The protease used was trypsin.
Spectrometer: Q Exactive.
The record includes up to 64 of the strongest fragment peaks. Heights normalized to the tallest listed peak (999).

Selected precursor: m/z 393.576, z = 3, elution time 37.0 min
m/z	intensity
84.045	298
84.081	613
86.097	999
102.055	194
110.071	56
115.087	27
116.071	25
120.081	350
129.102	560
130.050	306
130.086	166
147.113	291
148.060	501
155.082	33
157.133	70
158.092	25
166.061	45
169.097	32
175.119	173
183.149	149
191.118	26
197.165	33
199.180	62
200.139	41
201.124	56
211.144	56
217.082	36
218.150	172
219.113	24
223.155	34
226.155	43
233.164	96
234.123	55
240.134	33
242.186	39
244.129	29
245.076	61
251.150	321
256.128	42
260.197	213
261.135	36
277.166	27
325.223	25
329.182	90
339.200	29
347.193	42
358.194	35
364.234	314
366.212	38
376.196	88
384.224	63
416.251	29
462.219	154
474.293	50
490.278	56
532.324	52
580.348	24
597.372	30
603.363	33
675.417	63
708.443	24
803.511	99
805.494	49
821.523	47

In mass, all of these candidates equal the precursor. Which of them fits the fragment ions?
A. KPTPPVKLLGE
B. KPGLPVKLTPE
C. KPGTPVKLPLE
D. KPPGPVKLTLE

C, i.e. KPGTPVKLPLE. Number of matched b and y ions: 2 for A, 2 for B, 7 for C and 3 for D.

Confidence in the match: very strong
Ions assigned: [(84.045, "imm E-H2O"), (84.081, "imm K-NH3"), (86.097, "imm L/I"), (102.055, "imm E"), (130.050, "y(1)-H2O"), (148.060, "y(1)"), (226.155, "b(2)"), (256.128, "int(PGT)"), (325.223, "int(PVK)"), (358.194, "y(3)"), (366.212, "b(4)-H2O"), (384.224, "b(4)"), (580.348, "b(6)"), (708.443, "b(7)"), (803.511, "b(8)-H2O"), (821.523, "b(8)")]
Further peaks fit a co-eluting peptide: IHIPAAIDEAK (3+), giving y(1) 147.113, y(2) 218.150, b(2) 251.150, y(3) 347.193, b(3) 364.234, y(4) 462.219, b(5) 532.324, b(6) 603.363